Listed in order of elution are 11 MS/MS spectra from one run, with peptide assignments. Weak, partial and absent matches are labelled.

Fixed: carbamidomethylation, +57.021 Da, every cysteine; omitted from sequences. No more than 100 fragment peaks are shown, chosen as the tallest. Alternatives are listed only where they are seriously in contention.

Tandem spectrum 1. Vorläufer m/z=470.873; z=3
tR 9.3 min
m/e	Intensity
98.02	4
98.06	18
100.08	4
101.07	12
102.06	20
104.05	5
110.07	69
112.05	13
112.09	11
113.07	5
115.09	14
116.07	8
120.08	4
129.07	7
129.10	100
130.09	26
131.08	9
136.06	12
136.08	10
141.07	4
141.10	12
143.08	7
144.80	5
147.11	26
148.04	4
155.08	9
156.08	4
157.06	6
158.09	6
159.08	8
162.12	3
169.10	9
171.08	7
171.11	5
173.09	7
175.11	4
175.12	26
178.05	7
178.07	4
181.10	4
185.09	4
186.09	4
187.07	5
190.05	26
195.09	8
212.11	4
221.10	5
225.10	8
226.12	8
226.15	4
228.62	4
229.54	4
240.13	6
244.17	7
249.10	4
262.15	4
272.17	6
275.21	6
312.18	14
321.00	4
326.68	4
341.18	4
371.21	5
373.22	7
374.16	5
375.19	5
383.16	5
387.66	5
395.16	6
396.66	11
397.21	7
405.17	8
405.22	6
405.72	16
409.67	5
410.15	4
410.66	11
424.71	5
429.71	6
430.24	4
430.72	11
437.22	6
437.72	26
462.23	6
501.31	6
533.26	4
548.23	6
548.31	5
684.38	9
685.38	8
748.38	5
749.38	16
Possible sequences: not identified

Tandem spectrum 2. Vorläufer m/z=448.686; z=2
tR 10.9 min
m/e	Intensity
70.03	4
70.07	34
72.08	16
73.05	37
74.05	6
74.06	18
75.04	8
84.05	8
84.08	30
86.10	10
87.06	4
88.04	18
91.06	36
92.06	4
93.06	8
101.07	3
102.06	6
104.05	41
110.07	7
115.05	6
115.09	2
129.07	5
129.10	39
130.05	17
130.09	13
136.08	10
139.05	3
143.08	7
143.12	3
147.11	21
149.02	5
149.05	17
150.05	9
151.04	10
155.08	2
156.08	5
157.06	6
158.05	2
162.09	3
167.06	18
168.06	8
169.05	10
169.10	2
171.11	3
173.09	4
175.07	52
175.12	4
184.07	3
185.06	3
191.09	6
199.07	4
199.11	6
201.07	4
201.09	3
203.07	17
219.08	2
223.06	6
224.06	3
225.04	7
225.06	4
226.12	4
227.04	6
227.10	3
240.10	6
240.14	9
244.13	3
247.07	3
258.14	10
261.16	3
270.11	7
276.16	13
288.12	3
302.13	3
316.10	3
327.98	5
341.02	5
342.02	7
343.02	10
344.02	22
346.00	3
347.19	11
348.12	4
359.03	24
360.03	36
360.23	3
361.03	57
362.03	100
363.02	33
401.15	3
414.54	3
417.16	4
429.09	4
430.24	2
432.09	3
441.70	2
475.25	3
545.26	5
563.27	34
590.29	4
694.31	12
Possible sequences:
* DSMDTAEK (85%)
Peak labels: 74.06 is immonium T, 84.05 is immonium E-H2O, 84.08 is immonium K-NH3, 88.04 is a1, 102.06 is immonium E, 104.05 is immonium M, 129.10 is y1-H2O, 130.09 is y1-NH3, 147.11 is y1, 175.07 is a2, 185.06 is b2-H2O, 203.07 is b2, 258.14 is y2-H2O, 270.11 is internal-DTA-H2O, 276.16 is y2, 288.12 is internal-DTA, 302.13 is internal-TAE, 316.10 is b3-H2O, 347.19 is y3, 348.12 is internal-MDT, 417.16 is internal-DTAE, 430.24 is y4-H2O, 545.26 is y5-H2O, 563.27 is y5, 694.31 is y6

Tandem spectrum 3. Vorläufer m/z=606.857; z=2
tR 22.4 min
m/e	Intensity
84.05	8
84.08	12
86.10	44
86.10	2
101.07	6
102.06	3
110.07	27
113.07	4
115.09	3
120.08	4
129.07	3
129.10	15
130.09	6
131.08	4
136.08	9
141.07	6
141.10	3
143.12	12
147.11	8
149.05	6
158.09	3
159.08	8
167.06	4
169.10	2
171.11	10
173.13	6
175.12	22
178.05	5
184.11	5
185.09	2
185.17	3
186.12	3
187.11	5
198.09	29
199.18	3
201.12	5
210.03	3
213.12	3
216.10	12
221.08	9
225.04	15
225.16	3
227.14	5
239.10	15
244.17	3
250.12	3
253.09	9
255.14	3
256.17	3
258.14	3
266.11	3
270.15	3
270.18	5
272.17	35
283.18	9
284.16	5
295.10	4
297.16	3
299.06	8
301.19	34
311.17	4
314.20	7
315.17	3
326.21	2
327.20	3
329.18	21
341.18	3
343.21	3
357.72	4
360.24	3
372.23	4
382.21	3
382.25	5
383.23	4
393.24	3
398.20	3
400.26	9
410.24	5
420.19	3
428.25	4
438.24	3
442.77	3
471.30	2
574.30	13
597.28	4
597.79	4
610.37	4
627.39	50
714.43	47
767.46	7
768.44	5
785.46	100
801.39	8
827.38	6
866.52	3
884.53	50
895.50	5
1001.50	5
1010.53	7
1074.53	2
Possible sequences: none found

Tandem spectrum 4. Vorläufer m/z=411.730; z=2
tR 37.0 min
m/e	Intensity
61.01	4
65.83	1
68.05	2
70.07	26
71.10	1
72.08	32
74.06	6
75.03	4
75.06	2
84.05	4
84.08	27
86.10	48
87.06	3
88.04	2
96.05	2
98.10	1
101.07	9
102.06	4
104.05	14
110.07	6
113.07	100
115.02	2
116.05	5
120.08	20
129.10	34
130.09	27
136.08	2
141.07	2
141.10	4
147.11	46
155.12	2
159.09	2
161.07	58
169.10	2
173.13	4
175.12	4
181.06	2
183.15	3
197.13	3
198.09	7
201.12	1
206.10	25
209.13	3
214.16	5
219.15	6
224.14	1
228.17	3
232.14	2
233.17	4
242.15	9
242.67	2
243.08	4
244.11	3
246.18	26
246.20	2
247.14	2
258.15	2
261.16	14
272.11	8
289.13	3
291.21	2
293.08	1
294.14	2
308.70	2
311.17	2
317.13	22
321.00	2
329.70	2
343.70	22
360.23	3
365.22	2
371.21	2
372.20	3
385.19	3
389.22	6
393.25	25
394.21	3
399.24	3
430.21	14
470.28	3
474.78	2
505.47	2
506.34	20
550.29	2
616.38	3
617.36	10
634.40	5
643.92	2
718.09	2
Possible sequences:
* SVGWFVK (30%)
Peak labels: 72.08 is immonium V, 84.08 is immonium K-NH3, 120.08 is immonium F, 129.10 is y1-H2O, 130.09 is y1-NH3, 147.11 is y1, 159.09 is immonium W, 169.10 is b2-H2O, 228.17 is y2-H2O, 246.18 is y2, 393.25 is y3, 430.21 is b4

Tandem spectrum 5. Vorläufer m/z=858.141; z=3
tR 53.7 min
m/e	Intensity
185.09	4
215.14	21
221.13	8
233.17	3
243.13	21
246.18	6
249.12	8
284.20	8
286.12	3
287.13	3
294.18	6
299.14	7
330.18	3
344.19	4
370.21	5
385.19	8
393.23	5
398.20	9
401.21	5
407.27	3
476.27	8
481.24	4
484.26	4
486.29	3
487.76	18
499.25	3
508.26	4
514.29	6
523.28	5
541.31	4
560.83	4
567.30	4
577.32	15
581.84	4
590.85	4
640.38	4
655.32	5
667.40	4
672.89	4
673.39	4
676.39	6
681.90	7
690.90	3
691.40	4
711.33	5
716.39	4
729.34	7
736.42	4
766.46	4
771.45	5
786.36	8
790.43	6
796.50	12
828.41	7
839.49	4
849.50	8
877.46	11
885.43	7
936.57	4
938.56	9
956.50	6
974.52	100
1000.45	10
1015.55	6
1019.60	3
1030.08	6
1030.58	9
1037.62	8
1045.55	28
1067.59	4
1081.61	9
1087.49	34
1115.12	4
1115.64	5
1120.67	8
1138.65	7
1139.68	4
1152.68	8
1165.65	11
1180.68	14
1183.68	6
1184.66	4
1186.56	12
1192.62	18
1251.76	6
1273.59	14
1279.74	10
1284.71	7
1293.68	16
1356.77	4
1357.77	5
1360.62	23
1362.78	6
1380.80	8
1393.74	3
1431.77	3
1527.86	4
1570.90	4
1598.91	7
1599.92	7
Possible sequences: unassigned

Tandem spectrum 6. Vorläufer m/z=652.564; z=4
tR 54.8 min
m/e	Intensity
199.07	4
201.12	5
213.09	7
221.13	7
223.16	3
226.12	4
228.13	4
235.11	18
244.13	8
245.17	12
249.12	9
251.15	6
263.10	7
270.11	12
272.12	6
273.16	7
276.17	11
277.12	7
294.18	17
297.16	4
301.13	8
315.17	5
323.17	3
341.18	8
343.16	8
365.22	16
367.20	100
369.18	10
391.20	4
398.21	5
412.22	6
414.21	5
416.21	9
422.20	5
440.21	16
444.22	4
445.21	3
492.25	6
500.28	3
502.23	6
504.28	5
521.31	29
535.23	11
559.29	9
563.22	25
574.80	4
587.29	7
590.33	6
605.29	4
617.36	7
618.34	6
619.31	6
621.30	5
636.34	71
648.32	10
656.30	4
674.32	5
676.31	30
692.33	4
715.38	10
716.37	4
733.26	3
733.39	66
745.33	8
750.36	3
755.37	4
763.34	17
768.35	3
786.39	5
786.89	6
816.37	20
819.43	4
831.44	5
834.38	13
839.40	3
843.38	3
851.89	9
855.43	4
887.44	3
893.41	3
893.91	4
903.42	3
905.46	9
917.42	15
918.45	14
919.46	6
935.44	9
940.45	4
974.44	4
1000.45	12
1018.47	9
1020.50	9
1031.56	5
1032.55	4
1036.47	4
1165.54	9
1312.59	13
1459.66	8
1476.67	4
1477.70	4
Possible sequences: no reliable match

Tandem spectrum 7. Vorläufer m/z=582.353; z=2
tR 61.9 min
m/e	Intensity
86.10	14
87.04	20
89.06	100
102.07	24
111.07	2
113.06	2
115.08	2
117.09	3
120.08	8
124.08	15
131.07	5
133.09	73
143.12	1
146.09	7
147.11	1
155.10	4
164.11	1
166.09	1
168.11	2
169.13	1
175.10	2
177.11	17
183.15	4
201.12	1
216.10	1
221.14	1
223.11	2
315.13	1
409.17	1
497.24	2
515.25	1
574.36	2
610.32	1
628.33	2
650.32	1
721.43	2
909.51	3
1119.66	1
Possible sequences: no peptide assigned

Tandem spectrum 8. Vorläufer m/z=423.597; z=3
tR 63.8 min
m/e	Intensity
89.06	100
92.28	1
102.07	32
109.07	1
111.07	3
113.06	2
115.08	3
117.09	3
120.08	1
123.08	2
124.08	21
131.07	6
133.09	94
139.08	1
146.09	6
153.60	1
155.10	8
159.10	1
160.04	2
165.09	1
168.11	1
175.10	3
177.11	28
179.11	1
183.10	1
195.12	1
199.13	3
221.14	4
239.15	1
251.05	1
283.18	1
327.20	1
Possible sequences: no confident match

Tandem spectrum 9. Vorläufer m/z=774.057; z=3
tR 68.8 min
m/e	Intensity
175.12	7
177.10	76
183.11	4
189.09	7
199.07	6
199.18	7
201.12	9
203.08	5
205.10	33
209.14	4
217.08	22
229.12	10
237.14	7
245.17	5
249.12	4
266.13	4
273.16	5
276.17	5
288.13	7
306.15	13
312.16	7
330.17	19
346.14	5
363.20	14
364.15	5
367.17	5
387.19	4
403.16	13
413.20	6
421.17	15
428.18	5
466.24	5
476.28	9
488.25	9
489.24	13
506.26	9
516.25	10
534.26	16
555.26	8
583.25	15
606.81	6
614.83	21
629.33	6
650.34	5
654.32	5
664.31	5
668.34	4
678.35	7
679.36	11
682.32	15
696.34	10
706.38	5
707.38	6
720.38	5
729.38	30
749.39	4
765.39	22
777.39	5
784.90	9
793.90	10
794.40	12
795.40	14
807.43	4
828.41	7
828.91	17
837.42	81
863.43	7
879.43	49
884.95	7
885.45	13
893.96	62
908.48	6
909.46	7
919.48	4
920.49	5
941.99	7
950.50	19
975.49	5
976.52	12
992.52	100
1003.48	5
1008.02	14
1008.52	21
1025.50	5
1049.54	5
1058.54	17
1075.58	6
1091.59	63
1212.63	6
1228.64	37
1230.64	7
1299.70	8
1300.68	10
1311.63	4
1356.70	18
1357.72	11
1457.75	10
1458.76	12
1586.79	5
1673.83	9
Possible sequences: no peptide assigned

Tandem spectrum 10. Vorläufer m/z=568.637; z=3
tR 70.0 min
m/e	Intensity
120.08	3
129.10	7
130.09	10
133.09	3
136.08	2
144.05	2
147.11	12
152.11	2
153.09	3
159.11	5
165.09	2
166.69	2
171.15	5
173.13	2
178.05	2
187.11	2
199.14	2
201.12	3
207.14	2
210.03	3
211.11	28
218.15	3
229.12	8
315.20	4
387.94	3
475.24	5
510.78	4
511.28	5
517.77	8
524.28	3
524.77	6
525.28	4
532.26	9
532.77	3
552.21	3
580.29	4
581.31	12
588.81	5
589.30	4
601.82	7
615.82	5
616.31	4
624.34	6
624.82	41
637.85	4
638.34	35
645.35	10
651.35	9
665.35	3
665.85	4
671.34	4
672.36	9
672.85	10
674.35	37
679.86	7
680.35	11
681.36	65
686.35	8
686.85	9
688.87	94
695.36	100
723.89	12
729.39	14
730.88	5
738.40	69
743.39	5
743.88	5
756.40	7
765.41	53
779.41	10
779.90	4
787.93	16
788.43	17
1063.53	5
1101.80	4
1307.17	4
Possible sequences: no confident match

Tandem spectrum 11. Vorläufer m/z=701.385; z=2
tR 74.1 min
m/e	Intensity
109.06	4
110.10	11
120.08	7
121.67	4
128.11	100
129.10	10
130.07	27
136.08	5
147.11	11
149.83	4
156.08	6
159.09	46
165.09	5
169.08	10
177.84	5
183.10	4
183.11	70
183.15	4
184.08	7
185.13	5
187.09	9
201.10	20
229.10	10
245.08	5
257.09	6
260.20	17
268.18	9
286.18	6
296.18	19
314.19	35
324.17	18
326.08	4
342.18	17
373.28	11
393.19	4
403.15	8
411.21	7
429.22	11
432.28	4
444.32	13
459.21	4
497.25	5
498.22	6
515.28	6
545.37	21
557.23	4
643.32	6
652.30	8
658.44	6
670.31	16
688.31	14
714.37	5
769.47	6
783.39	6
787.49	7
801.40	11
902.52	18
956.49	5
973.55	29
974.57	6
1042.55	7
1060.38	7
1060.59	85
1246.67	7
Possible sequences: none found

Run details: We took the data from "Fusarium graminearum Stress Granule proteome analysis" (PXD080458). In terms of species, the sample is from Fusarium graminearum. Recorded for this sample: extract: stress granule-enriched fraction. Protease for the digest: trypsin. Analysis was carried out on Q Exactive.